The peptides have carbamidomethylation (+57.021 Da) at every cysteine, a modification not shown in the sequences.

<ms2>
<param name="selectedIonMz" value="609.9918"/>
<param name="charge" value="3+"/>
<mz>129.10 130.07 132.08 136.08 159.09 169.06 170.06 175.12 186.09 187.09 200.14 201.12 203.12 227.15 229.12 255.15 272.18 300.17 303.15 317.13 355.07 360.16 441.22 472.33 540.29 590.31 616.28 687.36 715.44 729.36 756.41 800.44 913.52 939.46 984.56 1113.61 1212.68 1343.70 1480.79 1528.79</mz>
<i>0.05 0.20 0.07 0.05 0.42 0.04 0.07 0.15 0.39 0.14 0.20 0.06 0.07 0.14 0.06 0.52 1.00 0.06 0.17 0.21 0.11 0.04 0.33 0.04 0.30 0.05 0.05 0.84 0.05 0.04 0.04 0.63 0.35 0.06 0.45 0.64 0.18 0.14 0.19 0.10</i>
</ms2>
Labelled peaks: 175.12 is y1 +R; 441.22 is y3 +HE; 540.29 is y4 +V; 687.36 is y5 +F; 800.44 is y6 +I; 913.52 is y7 +L; 984.56 is y8 +A; 1113.61 is y9 +E; 1212.68 is y10 +V; 1343.70 is y11 +M; 1528.79 is y13 +GQ; 300.17 is b2 +WI; 616.28 is b5 +GQM; 272.18 is a2; 186.09 is internal GQ; 201.12 is internal VE-CO; 229.12 is internal VE; 317.13 is internal GQM; 360.16 is internal MVE; 159.09 is imm(W)
Matches:
- WIGQMVEALIFVHER (confident, 99%)
Molecular formula: C85H130N22O21S | Calculated mass: 1826.9502 Da | Share of listed intensity explained: 74% | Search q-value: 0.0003 | Organism: Nematostella vectensis | Measured neutral mass: 1826.954 Da

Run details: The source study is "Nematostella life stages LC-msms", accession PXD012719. organism=Nematostella vectensis. The sample was digested using trypsin. Spectra from Q Exactive. Where isotope peaks gave a fragment's charge, it was converted to its singly charged m/z.